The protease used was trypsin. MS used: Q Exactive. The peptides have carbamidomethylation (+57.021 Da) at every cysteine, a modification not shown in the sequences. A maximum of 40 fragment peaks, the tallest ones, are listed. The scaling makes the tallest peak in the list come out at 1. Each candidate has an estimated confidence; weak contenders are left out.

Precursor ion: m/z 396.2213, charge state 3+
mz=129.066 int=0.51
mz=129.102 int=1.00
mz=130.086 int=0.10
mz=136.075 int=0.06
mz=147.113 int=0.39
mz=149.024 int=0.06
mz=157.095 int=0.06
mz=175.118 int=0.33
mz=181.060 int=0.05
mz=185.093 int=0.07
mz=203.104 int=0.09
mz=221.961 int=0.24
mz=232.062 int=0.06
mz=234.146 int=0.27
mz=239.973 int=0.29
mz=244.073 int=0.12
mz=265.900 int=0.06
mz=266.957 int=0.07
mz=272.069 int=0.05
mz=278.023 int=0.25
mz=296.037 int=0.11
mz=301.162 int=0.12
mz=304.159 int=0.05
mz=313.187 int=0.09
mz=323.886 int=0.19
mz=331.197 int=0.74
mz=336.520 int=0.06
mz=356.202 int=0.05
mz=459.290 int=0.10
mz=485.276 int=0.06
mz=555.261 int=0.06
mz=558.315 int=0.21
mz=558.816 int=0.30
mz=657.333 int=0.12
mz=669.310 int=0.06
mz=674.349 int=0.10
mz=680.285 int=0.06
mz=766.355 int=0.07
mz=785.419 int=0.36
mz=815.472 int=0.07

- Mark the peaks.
  129.066 b2; 129.102 y1-H2O; 130.086 y1-NH3; 147.113 y1; 157.095 y3-H2O²⁺; 234.146 y2; 301.162 internal GSR; 313.187 y3-H2O; 331.197 y3; 459.290 y4; 485.276 internal PSTAK; 558.315 y11²⁺; 657.333 b7; 815.472 y8

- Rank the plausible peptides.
  AGSRPSTAKPSK
Posterior probability: 0.99

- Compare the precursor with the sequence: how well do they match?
  The calculated m/z comes out at 396.2228, for an error of -3.8 ppm.

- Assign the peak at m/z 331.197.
  The peak at m/z 331.197 is y3: the last 3 residues (PSK), charge 1+.

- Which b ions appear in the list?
  b2 and b7.

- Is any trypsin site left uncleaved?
  No missed cleavages.